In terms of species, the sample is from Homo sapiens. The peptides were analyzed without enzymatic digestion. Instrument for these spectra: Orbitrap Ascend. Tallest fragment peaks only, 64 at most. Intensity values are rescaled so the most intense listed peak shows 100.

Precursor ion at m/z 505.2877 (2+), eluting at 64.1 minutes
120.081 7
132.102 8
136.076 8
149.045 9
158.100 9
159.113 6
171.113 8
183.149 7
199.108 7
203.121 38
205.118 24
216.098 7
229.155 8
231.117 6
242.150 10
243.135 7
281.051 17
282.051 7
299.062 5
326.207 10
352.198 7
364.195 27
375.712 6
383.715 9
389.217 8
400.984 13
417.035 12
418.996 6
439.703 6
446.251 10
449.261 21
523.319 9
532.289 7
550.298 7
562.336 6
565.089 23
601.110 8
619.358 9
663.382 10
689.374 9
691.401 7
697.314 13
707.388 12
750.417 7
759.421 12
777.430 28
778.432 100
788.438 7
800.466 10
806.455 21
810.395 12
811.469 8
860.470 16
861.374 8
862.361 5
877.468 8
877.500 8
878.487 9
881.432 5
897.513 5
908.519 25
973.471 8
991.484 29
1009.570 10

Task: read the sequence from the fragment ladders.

With m/z 505.2877 and charge 2+, the precursor has a neutral mass of 1008.561 Da.

y ions, from the C-terminus, starting at water plus a proton (19.018):
y1 132.102: +113.084 = L/I
y ion 811.469: +679.367 = an unread stretch
y ion 908.519: +97.050 = P
Final y -> MH+: 101.05 = T

Starting from a proton (1.007), the b series reads from the N-terminus:
b2 199.108: +198.101 = tentatively P + T, order unknown
b ion 550.298: +351.190 = an unread stretch
b ion 663.382: +113.084 = L/I
b ion 750.417: +87.035 = S
Subtracting water and the last b ion from MH+: 241.14 = tentatively L/I + Q, order unknown

From b 750.417, y 132.102 and the neutral mass: 128.06 = Q

Sequence with mass gaps: TP<gap 351.190>LSQL. I and L are not distinguished.

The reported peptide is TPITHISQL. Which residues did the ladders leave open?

ITH weighs 351.191, for the gap of 351.190.
Peptide mass: 1008.560 Da (calculated).

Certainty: confident, 99%
Peaks accounted for: y1 = 132.102, a2 = 171.113, b2 = 199.108, y2-H2O = 242.150, y2-NH3 = 243.135, b7 2+ = 375.712, y8-NH3 2+ = 446.251, b5-H2O = 532.289, b5 = 550.298, b6 = 663.382, b7 = 750.417, y7 = 811.469, b8-H2O = 860.470, y8 = 908.519, prec = 1009.570